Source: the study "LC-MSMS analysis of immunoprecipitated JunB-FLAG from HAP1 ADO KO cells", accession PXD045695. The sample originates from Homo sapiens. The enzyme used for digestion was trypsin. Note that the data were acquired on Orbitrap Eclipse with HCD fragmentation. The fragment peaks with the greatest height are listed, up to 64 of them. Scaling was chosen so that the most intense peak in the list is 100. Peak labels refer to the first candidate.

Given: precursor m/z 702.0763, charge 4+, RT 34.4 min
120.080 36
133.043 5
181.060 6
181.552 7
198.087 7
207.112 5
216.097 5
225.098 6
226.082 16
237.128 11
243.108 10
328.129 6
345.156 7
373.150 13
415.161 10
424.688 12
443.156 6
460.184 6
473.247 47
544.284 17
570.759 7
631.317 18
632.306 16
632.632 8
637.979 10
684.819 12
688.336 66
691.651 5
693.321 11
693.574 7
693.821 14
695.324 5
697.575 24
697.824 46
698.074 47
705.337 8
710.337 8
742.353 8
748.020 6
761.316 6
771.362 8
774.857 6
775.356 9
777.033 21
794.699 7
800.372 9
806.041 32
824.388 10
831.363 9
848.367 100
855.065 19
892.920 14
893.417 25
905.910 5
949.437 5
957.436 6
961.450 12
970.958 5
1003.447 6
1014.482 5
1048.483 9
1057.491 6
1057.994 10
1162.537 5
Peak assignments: 473.247 y4; 237.128 y4(2+); 544.284 y5; 631.317 y6; 688.336 y7; 848.367 y8; 424.688 y8(2+); 961.450 y9; 1048.483 y10; 1162.537 y11; 710.337 y13(2+); 774.857 y14(2+); 824.388 y15(2+); 892.920 y16(2+); 957.436 y17(2+); 1057.491 y19(2+); 705.337 y19(3+); 748.020 y20(3+); 777.033 y21(3+); 806.041 y22(3+); 855.065 y23(3+); 243.108 b2; 693.821 b12(2+); 225.098 b2-18; 226.082 b2-17; 373.150 b3-17; 460.184 b4-17; 761.316 b7-18; 1003.447 b9-18; 570.759 b10-18(2+); 684.819 b12-18(2+); 970.958 b17-17(2+); 697.575 precursor-18(4+); 697.824 precursor-17(4+); 198.087 int. SQ-18; 216.097 int. SQ; 120.080 Imm-F; 133.043 Imm-C(cam); 698.074 precursor-17(4+) iso1; 775.356 y14(2+) iso1; 893.417 y16(2+) iso1; 1057.994 y19(2+) iso1
Ranking:
1. QNFSSQSLEHVEKENSLC[Carbamidomethyl]GSAPNSR, probability 99%
Modified residues: carbamidomethylation on C18
Chemical formula: C114H181N37O44S
Calculated mass: 2804.2784 Da
Intensity explained: 82%
Cleavages seen: 18 of 24
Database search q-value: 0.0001
Observed mass: 2804.276 Da
Residues the ladder does not order: Q1-N2, S7-L8, K13-E14, P22-R25